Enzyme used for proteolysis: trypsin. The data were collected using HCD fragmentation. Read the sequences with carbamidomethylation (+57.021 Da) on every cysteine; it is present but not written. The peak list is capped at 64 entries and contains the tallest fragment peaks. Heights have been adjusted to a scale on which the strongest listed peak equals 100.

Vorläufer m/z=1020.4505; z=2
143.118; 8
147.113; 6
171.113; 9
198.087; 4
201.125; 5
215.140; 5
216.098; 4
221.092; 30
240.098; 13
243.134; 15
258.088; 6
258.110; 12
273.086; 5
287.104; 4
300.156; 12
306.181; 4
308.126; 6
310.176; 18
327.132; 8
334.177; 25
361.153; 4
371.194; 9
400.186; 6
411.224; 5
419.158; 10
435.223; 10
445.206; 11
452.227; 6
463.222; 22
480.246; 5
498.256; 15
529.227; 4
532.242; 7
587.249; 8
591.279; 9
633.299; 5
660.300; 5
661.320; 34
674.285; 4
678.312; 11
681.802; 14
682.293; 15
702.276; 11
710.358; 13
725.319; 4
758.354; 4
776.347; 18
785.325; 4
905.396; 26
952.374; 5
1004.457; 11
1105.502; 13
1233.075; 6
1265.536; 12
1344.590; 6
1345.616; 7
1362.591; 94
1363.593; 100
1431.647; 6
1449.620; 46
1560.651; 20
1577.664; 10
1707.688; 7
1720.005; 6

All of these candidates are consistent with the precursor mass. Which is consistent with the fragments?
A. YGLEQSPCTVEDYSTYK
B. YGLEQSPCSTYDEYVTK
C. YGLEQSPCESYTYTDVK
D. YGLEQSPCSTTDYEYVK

Answer: A
The counts of b and y ions that match are 19 for A, 13 for B, 13 for C and 13 for D.

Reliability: near certain, 99%
Interpreted peaks:
y1 +K: 147.113
y2 +Y: 310.176
y3 +T: 411.224
y4 +S: 498.256
y5 +Y: 661.320
y6 +D: 776.347
y7 +E: 905.396
y8 +V: 1004.457
y9 +T: 1105.502
y10 +C: 1265.536
y11 +P: 1362.591
y11^2: 681.802
y12 +S: 1449.620
y12^2: 725.319
b2 +YG: 221.092
b3 +L: 334.177
b4 +E: 463.222
b5 +Q: 591.279
b6 +S: 678.312
y4-18: 480.246
y11-18: 1344.590
y13-17: 1560.651
b4-18: 445.206
b6-18: 660.300
a3: 306.181
a4: 435.223
int GL-28: 143.118
int GL: 171.113
int QS-18: 198.087
int TV: 201.125
int LE-28: 215.140
int QS: 216.098
int EQ-18: 240.098
int LE: 243.134
int EQ: 258.110
int GLE: 300.156
int CTV: 361.153
int LEQ: 371.194
int PCTVE: 587.249
int PCTVED: 702.276
y11 13C: 1363.593